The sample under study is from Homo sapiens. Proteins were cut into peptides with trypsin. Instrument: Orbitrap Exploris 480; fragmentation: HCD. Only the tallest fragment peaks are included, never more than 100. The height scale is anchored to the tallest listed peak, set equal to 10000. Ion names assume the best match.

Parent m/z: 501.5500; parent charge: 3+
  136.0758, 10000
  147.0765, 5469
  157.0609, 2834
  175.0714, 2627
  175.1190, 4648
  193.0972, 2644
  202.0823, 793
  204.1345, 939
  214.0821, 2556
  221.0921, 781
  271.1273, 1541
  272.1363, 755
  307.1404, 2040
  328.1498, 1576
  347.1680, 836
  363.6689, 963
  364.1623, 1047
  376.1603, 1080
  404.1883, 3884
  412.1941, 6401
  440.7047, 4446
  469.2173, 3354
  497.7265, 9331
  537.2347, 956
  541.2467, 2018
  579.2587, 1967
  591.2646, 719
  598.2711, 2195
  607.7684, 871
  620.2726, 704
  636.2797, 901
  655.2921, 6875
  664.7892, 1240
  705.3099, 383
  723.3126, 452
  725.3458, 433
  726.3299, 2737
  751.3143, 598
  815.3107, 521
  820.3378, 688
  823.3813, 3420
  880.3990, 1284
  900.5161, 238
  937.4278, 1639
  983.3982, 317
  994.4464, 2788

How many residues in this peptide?
Length: 18 residues.

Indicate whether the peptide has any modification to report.
Affirmative: deamidation on N17.

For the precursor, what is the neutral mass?
1501.628 Da, found by subtracting 1.00728 from the m/z and multiplying the difference by 3.

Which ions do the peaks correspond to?
imm Y 136.0758
a2 147.0765
b2-H2O 157.0609
b2 175.0714
y1 175.1190
int. GY-CO 193.0972
int. SGG 202.0823
b3-H2O 214.0821
int. GY 221.0921
y5++ 271.1273
y2-H2O 272.1363
y7++ 328.1498
y3 347.1680
y8++ 363.6689
y4 404.1883
y9++ 412.1941
y10++ 440.7047
y11++ 469.2173
y12++ 497.7265
y5 541.2467
y13++ 579.2587
y6 598.2711
y14++ 607.7684
y15++ 636.2797
y7 655.2921
y16++ 664.7892
y8 726.3299
y9 823.3813
y10 880.3990
y11 937.4278
y12 994.4464

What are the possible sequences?
#1 SSGGGYGGGPAGGHGGN[Deamidated]R 98%

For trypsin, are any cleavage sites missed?
Missed sites: 0.

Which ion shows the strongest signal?
m/z 136.0758, ion imm Y, the immonium ion of tyrosine.

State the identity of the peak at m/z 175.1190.
The annotation at m/z 175.1190 is y1, which stands for the last residue (R), charge 1+.

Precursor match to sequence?
theoretical_mz=501.5504; error=-0.8 ppm.